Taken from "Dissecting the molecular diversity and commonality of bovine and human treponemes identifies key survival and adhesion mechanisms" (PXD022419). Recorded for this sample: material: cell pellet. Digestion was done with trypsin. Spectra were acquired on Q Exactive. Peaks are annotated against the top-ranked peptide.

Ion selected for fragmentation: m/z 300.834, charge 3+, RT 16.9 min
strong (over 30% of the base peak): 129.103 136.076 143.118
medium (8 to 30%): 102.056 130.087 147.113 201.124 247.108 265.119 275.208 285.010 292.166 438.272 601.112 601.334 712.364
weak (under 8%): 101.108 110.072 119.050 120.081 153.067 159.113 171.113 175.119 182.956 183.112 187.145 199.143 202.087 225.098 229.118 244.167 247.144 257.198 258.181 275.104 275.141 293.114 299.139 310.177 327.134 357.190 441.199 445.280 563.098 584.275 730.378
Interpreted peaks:
101.108,Imm-K
102.056,Imm-E
129.103,y1-H2O
130.087,y1-NH3
136.076,Imm-Y
143.118,a2
147.113,y1
171.113,b2
201.124,internal VE-CO
229.118,internal VE
257.198,y2-H2O
258.181,y2-NH3
265.119,internal EY-CO
275.104,internal EY-H2O
275.208,y2
292.166,internal YK
293.114,internal EY
299.139,internal YY-CO
327.134,internal YY
438.272,y3
584.275,internal EYYK
601.334,y4
712.364,y5-H2O
730.378,y5
ID: AVEYYKK
Est. probability: 99%
Competing matches: none close
Modified residues: none
Chemical formula: C43H65N9O12
Calculated monoisotopic mass: 899.4753 Da
Intensity explained: 82%
Backbone bonds with an ion: 5 of 6
Measured neutral mass: 899.480 Da